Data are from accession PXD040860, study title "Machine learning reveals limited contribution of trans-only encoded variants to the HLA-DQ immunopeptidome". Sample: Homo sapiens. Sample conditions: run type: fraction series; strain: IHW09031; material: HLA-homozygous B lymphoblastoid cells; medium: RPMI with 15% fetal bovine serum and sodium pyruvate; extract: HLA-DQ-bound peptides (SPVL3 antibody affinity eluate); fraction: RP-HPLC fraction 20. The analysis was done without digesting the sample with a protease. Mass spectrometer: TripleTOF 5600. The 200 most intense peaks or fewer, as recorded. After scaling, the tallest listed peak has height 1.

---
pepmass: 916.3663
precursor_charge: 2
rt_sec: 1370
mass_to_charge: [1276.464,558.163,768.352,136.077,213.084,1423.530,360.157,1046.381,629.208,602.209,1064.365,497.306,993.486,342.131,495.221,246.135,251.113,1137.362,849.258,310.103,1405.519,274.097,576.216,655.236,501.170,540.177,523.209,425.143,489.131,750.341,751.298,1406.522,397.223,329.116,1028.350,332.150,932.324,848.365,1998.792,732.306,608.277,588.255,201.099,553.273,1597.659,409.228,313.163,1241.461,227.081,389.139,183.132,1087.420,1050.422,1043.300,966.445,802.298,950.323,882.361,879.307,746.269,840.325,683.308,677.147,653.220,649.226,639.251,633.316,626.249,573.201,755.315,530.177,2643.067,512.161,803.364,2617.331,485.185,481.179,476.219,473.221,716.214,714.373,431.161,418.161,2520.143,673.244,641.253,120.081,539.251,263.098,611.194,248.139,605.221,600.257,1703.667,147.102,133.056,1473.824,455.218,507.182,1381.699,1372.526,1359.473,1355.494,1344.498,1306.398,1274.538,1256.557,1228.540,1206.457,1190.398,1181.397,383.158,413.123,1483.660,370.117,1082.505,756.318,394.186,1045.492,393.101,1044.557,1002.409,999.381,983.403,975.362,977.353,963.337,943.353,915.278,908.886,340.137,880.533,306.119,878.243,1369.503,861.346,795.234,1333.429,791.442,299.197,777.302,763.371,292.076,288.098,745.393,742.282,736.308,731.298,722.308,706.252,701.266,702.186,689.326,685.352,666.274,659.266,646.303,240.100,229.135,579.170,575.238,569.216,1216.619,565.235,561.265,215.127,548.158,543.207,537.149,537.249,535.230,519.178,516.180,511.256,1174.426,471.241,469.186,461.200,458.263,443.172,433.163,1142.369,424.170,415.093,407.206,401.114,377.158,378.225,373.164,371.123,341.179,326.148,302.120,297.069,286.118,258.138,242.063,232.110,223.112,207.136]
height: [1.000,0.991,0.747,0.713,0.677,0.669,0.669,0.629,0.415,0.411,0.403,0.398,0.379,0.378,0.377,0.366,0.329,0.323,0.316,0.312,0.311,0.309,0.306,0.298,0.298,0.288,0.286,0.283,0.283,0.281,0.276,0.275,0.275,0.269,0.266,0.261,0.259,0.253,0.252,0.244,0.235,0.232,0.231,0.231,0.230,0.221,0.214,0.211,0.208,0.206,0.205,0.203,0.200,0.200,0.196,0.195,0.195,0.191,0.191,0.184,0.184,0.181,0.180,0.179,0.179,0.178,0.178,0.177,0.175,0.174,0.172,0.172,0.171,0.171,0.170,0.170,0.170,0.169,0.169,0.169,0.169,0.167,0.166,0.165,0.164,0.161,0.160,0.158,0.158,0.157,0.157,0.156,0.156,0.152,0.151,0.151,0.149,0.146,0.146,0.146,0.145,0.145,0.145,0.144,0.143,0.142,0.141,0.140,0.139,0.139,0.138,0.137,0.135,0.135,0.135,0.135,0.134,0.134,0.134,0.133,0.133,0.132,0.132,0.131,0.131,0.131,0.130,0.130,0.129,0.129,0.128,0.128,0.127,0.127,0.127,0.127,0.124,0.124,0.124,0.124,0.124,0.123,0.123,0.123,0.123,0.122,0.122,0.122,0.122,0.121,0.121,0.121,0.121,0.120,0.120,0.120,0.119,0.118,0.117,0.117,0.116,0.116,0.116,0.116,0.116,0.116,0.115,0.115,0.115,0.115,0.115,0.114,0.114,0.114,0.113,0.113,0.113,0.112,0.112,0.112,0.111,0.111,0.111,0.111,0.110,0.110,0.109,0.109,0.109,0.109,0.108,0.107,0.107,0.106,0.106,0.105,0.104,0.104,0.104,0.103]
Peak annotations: 120.081 imm F, 133.056 y1, 136.077 imm Y, 246.135 y2, 360.157 internal-PDF, 418.161 internal-SDTN, 523.209 internal-PDFY, 539.251 y4-17, 558.163 b5-18, 629.208 b6-18, 716.214 b7-18, 750.341 y6-18, 751.298 y6-17, 768.352 y6, 849.258 b8, 932.324 b9-18, 950.323 b9, 966.445 y8-17, 1046.381 b10-18, 1064.365 b10, 1256.557 y11, 1276.464 b12, 1405.519 b13-18, 1406.522 b13-18 M+1, 1423.530 b13, 1597.659 y14-18
Assignment: ESEDDASDTNPDFYIN
Assignment confidence: 0.90
Lower-ranked matches: none in contention
PTMs: none
Formula: C76H106N18O35
Theoretical neutral mass: 1830.7068 Da
Matched intensity: 26%
Bonds covered: 8 of 15
Protein: Cation-independent mannose-6-phosphate receptor (IGF2R, P11717)
Location: 1678-1693
Organism: Homo sapiens
Observed mass: 1830.718 Da